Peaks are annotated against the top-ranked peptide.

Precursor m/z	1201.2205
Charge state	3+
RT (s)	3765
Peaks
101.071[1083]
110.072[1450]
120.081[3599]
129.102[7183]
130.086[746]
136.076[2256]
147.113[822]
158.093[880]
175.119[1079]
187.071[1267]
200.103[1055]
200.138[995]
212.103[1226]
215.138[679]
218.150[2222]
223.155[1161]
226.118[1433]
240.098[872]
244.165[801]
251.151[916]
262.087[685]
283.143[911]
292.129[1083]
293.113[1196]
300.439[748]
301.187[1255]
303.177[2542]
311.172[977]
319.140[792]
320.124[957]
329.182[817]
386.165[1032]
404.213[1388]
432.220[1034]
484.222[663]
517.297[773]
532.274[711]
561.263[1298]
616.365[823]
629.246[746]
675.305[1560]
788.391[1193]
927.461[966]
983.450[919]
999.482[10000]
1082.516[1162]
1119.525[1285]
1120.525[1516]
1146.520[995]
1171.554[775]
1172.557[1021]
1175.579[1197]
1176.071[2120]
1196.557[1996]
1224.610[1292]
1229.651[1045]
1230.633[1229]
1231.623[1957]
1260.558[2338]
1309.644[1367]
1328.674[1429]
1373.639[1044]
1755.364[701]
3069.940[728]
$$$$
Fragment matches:
y1: 175.119
y2: 303.177
y3: 432.220
y4: 561.263
y5: 675.305
y6: 788.391
y8: 999.482
y9: 1146.520
y10: 1260.558
y11: 1373.639
b2: 187.071
b4: 386.165
b6: 629.246
b20++: 1171.554
y1-NH3: 158.093
y9-CH4SO: 1082.516
y10-CH4SO: 1196.557
y11-CH4SO: 1309.644
b3-H2O: 240.098
imm Q: 101.071
imm F: 120.081
imm Y: 136.076
First choice: ADAQQN[Deamidated]KFN[Deamidated]KDQQSAFYEILNM[Oxidation]PNLNEEQR
ID confidence: 30%
Could also be: ADAQQN[Deamidated]KFNKDQQ[Deamidated]SAFYEILNM[Oxidation]PNLNEEQR (prob. 15%); ADAQQN[Deamidated]KFNKDQ[Deamidated]QSAFYEILNM[Oxidation]PNLNEEQR (prob. 15%); ADAQQ[Deamidated]NKFN[Deamidated]KDQQSAFYEILNM[Oxidation]PNLNEEQR (prob. 10%)
Same sequence; the site is what is uncertain.

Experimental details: The sample is from Mus musculus. Recorded for this sample: strain: Fh1-/- clone 1 cell line; material: cells; genotype: Fh1 knockout; treatment: normal IgG pull-down; time: 48 hours culture; extract: RIME immunoprecipitation, on-bead tryptic digest. Protein digestion was performed with trypsin. Mass spectrometer: Q Exactive HF. Fragmentation method: HCD.